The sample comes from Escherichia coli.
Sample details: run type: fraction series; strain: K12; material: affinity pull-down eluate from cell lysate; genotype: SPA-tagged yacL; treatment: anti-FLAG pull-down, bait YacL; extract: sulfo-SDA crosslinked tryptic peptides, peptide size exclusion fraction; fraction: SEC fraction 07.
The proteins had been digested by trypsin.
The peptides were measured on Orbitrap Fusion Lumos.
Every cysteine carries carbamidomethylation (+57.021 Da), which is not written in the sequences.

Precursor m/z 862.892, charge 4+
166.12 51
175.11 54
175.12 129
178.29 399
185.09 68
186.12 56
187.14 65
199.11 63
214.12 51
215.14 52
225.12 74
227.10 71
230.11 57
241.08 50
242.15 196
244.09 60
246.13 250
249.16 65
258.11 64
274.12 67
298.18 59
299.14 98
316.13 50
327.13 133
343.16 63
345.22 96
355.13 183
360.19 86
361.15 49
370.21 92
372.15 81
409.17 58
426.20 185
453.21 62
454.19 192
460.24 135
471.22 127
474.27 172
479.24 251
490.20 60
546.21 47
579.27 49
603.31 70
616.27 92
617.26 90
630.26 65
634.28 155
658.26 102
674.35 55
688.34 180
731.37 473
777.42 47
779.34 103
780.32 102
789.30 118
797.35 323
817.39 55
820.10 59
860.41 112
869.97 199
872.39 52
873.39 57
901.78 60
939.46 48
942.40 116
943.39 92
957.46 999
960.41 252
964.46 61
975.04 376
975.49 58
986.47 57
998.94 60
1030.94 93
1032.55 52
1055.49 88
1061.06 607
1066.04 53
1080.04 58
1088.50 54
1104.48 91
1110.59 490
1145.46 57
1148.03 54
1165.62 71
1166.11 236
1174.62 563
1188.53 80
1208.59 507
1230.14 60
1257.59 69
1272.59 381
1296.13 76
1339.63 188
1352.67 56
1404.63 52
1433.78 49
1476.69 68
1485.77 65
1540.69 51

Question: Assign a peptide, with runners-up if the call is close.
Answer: QENVYYYITTLNENYHMPAM(+15.99)PEGAEEGIR
Confidence: 95%
Could also be: none found

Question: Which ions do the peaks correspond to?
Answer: 175.12 = y1; 186.12 = internal NV-CO; 187.14 = internal IT-CO; 199.11 = internal PE-CO; 214.12 = internal NV; 215.14 = internal IT; 227.10 = internal PE; 230.11 = a2; 241.08 = b2-NH3; 244.09 = internal EN; 258.11 = b2; 299.14 = internal YY-CO; 316.13 = internal PAM(+15.99); 327.13 = internal YY; 343.16 = internal ENV; 345.22 = y3; 355.13 = b3-NH3; 372.15 = b3; 453.21 = b4-H2O; 454.19 = b4-NH3; 471.22 = b4; 474.27 = y4; 479.24 = y9^2; 490.20 = internal YYY; 546.21 = internal NYHM; 579.27 = y11-H2O^2; 603.31 = y5; 616.27 = b5-H2O; 617.26 = b5-NH3; 634.28 = b5; 674.35 = y6; 731.37 = y7; 779.34 = b6-H2O; 780.32 = b6-NH3; 797.35 = b6; 860.41 = y8; 939.46 = y9-H2O; 942.40 = b7-H2O; 943.39 = b7-NH3; 957.46 = y9; 960.41 = b7; 998.94 = y18-CH4SO^2; 1030.94 = y18^2; 1055.49 = b8-H2O; 1188.53 = y21^2; 1208.59 = y12-CH4SO; 1272.59 = y12; 1339.63 = y13-CH4SO; 1476.69 = y14-CH4SO; 1540.69 = y14

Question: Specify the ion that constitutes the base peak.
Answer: The ion observed at m/z 957.46 is y9. It represents the last 9 residues (PEGAEEGIR), charge 1+.

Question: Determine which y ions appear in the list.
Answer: y1, y3, y4, y5, y6, y7, y8, y9, y12, y14, y18 and y21.

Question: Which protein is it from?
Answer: Pyruvate dehydrogenase E1 component (aceE, P0AFG9), residues 683 to 711.